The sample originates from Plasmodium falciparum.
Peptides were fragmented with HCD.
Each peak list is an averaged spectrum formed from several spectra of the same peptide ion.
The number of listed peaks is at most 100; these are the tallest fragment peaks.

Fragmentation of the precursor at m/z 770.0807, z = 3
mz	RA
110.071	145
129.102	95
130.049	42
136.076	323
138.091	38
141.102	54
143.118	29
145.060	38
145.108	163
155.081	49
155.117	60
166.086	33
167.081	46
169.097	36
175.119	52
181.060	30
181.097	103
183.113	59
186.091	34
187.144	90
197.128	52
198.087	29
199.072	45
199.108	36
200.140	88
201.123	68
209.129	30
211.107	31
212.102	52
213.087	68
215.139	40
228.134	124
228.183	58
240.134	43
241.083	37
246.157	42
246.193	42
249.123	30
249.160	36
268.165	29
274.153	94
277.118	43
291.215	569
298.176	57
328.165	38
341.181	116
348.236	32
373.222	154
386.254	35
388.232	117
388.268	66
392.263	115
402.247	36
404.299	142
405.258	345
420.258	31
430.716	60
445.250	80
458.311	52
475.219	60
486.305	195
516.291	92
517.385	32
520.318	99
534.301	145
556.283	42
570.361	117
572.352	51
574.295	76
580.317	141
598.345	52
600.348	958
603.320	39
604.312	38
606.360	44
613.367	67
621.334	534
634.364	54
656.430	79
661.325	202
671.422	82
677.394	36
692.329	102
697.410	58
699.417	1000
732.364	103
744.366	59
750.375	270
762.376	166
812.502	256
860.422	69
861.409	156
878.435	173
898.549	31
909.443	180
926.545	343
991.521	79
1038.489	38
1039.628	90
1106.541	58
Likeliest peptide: (itraq4)-EVLNVLNIYDIQESENK(itraq4) - 99%
Molecular formula: C96[13C]6H166N24[15N]2O34
Intensity explained: 62%
Bond coverage: 16 of 16
Residues whose order the peaks leave open: none
Annotated peaks: imm Y 136.076, intact tag 145.108, LN-CO internal 200.140, LN internal 228.134, a1 246.157, b1 274.153, y1 291.215, b2 373.222, y2-NH3 388.232, y2 405.258, y6-H2O^2+ 430.716, a3 458.311, b3 486.305, y3-H2O 516.291, y3 534.301, a4 572.352, b4 600.348, y4-H2O 603.320, y4-NH3 604.312, y4 621.334, a5 671.422, b5 699.417, y5-H2O 732.364, y5 750.375, b6 812.502, y6-H2O 860.422, y6-NH3 861.409, y6 878.435, a7 898.549, b7 926.545, y7 991.521, b8 1039.628, y8 1106.541